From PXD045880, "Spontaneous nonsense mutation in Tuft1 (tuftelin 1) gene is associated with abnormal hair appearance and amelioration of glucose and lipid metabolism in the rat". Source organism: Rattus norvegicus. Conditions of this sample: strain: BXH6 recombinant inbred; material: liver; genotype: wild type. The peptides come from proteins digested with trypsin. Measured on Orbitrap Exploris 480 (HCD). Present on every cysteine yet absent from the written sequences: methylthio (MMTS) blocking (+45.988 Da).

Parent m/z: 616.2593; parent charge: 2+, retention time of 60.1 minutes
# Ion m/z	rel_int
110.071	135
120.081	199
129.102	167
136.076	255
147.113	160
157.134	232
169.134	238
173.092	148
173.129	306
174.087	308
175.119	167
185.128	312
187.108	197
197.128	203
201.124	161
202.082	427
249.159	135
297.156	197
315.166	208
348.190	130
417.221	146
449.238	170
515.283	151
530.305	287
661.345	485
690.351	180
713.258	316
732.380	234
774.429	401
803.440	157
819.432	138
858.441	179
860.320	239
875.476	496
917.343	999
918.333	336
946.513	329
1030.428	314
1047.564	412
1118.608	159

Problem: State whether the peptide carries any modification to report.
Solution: Modifications to report: none.

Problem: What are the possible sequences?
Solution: NSLGFCDTNSK
Match probability: 99%
Lower-ranked matches: nothing close

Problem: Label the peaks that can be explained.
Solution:
147.11  y1
348.19  y3
449.24  y4
713.26  y6
860.32  y7
917.34  y8
1030.43  y9
202.08  b2
315.17  b3
129.10  y1-H2O
297.16  b3-H2O
174.09  a2
120.08  imm(F)
Probably mixed in: IATATLMLQNR (2+), giving y1 175.12, b2 185.13, y3 417.22, y4 530.31, y5 661.35, y6 774.43, y7 875.48, y8 946.51, y9 1047.56